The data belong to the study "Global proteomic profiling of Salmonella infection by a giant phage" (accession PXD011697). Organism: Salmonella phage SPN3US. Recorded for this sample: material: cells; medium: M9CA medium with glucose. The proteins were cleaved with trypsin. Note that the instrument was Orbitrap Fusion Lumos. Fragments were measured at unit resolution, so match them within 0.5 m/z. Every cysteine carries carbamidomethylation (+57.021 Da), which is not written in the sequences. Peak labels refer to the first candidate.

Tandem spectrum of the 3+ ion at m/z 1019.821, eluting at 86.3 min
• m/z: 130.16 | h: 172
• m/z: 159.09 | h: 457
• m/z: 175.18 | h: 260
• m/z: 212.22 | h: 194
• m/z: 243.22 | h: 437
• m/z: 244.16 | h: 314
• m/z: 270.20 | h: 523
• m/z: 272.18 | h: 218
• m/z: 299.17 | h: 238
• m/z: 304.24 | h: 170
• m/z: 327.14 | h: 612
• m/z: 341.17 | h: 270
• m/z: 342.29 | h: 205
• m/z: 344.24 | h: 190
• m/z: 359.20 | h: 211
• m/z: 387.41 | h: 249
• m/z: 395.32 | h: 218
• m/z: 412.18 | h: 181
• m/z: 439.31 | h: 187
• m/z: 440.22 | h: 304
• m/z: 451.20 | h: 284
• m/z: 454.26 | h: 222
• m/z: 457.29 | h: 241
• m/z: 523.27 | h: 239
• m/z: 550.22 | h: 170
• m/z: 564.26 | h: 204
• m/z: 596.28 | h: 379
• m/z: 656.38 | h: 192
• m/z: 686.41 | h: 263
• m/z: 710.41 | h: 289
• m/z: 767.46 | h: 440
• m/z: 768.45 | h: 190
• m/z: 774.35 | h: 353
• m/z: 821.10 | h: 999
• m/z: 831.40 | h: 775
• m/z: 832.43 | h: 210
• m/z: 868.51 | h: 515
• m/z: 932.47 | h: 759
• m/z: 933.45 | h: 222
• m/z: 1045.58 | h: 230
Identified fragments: 175.18 is y1 | 304.24 is y2 | 451.20 is y3 | 564.26 is y4 | 774.35 is y6 | 831.40 is y7 | 932.47 is y8 | 1045.58 is y9 | 523.27 is y9²⁺ | 686.41 is y12²⁺ | 821.10 is y15²⁺ | 243.22 is b3 | 457.29 is b5 | 439.31 is b5-H2O | 440.22 is b5-NH3 | 159.09 is Imm-W | 832.43 is y7 isotope | 933.45 is y8 isotope
First choice: GGQLTTTTEVENWPGDPNDLTGPLLM[Oxidation]ER
Posterior probability: 90%
Modified residues: oxidation on M26 | Calculated mass: 3056.4397 Da | Explained intensity: 52% | Backbone bonds with an ion: 12 of 27 | Neutral mass: 3056.441 Da | Order taken from the database: G1-Q3, L4-T5, T6-W13, P14-D16, P17-D19, P23-L24